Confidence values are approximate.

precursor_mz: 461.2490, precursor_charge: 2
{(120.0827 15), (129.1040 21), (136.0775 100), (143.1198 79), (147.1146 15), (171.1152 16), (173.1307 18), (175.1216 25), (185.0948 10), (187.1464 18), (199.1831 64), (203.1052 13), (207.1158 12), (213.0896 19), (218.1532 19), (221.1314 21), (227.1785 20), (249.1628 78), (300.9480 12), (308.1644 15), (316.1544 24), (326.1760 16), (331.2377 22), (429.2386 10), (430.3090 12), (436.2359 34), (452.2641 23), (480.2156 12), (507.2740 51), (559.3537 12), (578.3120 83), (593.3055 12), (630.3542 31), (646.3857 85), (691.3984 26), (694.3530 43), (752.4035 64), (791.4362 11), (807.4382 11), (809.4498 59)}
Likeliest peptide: ETIAAFNR (0.99)
PTMs: none
Chemical formula: C40H64N12O13
Theoretical neutral mass: 920.4716 Da
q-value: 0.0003
Protein: Glycoside hydrolase family 1 protein (KIJ07_00780, A0ABS7V1M9)
Measured neutral mass: 920.483 Da
Order not fixed by the main ion series: E1-T2, F6-N7
Identified fragments: 120.0827 (immonium F); 175.1216 (y1); 203.1052 (a2); 213.0896 (b2-18); 326.1760 (b3-18); 436.2359 (y3); 507.2740 (y4); 578.3120 (y5); 691.3984 (y6)
Another precursor seems to contribute: IYSEVLAK [z=2] - 147.1146 (y1); 218.1532 (y2); 331.2377 (y3); 430.3090 (y4); 559.3537 (y5); 646.3857 (y6); 809.4498 (y7)

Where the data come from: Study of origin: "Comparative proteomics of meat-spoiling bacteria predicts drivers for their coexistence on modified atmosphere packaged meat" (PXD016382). Conditions of this sample: material: bacterial cells; medium: meat simulation medium; time: exponential growth phase. The protease here was trypsin. Instrument: Q Exactive HF-X, HCD.